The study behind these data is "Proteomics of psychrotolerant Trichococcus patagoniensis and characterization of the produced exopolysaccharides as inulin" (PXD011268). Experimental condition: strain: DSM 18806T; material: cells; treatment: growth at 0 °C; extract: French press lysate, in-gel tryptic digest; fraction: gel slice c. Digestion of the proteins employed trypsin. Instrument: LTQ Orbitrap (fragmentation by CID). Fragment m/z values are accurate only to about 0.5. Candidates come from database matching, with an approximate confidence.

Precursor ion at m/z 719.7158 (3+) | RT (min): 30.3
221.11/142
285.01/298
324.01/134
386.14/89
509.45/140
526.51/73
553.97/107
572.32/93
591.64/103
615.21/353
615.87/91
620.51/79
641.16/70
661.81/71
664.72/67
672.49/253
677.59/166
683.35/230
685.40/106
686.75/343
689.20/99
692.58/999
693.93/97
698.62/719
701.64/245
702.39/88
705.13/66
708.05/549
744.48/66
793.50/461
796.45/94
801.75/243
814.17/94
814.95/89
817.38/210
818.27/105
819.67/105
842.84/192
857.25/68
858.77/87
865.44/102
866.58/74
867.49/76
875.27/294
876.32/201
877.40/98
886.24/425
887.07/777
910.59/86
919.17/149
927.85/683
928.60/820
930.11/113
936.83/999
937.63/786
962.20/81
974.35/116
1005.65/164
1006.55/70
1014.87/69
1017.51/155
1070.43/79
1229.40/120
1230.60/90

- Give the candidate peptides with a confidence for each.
  M[Oxidation]HTSVLENPDSISQTILKK
Probability: 0.99

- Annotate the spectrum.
  y7 at 817.38; y9 at 1017.51; y9²⁺ at 509.45; y11²⁺ at 615.21; y12²⁺ at 672.49; y14²⁺ at 793.50; y15²⁺ at 842.84; y16²⁺ at 886.24; y16³⁺ at 591.64; y17²⁺ at 936.83; y18²⁺ at 1005.65; b2 at 285.01; b3 at 386.14; b5 at 572.32; b6 at 685.40; b7 at 814.17; b12-H2O²⁺ at 661.81; b13-H2O²⁺ at 705.13; y7 13C at 818.27

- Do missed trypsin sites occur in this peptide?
  1, located after K18.

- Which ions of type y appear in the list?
  y7, y9, y11, y12, y14, y15, y16, y17 and y18.